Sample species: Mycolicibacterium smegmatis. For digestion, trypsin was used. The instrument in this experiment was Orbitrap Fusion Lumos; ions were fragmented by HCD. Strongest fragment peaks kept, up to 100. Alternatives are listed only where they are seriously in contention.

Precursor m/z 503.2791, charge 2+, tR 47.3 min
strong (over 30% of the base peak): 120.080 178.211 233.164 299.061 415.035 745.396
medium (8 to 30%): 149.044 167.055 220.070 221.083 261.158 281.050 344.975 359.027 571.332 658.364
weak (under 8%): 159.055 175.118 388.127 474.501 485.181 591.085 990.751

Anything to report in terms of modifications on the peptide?
The answer is no.

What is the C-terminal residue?
R = arginine.

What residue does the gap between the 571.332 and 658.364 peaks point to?
The gap is 87.032, which matches serine (S), residue mass 87.032.

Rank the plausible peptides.
FLSSPLWR
Estimated confidence: 98%

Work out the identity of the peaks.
{"175.118": "y1", "571.332": "y4", "658.364": "y5", "745.396": "y6", "261.158": "b2", "233.164": "a2", "120.080": "imm F"}

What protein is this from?
CalR9 protein (MSMEI_5112, I7GDS5), residues 436 to 443; the same sequence is also encoded elsewhere (other genes: 1).

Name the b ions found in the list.
b2.

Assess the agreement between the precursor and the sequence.
Compared with the calculated m/z (503.2795), the error amounts to -0.7 ppm.

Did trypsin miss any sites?
No missed cleavages.